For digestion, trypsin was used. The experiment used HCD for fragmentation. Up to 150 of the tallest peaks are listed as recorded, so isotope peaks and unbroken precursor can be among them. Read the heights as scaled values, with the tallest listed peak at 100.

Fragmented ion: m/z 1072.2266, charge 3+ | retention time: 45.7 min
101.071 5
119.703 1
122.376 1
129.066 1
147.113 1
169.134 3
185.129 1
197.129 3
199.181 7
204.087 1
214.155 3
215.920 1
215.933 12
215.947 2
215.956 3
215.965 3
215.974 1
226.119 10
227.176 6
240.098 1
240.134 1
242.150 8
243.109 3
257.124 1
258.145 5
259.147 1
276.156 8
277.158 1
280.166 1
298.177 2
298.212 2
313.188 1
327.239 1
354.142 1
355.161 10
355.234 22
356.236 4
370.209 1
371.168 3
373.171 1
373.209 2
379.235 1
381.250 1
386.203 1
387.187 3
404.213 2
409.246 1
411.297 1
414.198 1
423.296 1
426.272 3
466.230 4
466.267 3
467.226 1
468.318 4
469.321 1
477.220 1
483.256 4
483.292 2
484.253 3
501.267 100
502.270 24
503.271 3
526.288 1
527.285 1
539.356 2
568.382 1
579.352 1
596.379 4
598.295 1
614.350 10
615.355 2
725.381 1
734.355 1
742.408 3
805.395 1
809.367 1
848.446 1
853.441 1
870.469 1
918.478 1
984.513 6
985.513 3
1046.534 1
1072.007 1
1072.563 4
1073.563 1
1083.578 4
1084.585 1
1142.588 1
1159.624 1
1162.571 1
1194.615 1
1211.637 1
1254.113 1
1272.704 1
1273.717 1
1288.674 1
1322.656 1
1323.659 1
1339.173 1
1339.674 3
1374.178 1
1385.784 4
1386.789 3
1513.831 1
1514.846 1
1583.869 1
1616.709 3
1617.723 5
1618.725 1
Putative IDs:
1. LLQIAGISPHGNALGASM(ox)QQQVNQQIPQEK, probability 99%
Modifications: oxidation on M18; Calculated mass: 3213.6564 Da; Error: +0.5 ppm; Bond coverage: 17 of 29; Observed mass: 3213.658 Da
Assigned peaks: [(501.267, "y4+"), (502.270, "y4+ isotope"), (355.234, "b3+"), (226.119, "int PQ"), (614.350, "y5+"), (355.161, "int PQE"), (242.150, "int LQ"), (276.156, "y2+"), (199.181, "a2+"), (984.513, "y8+"), (227.176, "b2+"), (101.071, "imm(Q)"), (258.145, "y2-H2O+"), (1083.578, "y9+"), (596.379, "b6+"), (483.256, "y4-H2O+"), (1385.784, "b14+"), (468.318, "b4+"), (356.236, "b3+ isotope"), (426.272, "int LQIA"), (387.187, "y3-NH3+"), (214.155, "int LQ-CO"), (503.271, "y4+ 2nd isotope"), (1386.789, "b14+ isotope"), (371.168, "int NQQ"), (985.513, "y8+ isotope"), (742.408, "y6+"), (484.253, "int QQQV"), (243.109, "int NQ"), (615.355, "y5+ isotope"), (298.177, "int ISP"), (539.356, "b5+"), (404.213, "y3+"), (313.188, "int QIA"), (853.441, "y7-NH3+"), (469.321, "b4+ isotope"), (725.381, "y6-NH3+"), (870.469, "y7+"), (277.158, "y2+ isotope"), (370.209, "int QQI"), (386.203, "y3-H2O+"), (1194.615, "y10-NH3+"), (1211.637, "y10+"), (579.352, "b6-NH3+"), (1084.585, "y9+ isotope"), (280.166, "int ISP-H2O"), (185.129, "int IA"), (129.066, "int AG"), (257.124, "int QQ"), (568.382, "a6+"), (1272.704, "b13+"), (327.239, "a3+"), (1273.717, "b13+ isotope"), (1374.178, "y26++"), (147.113, "y1+"), (477.220, "int PHGNA"), (259.147, "y2-H2O+ isotope")]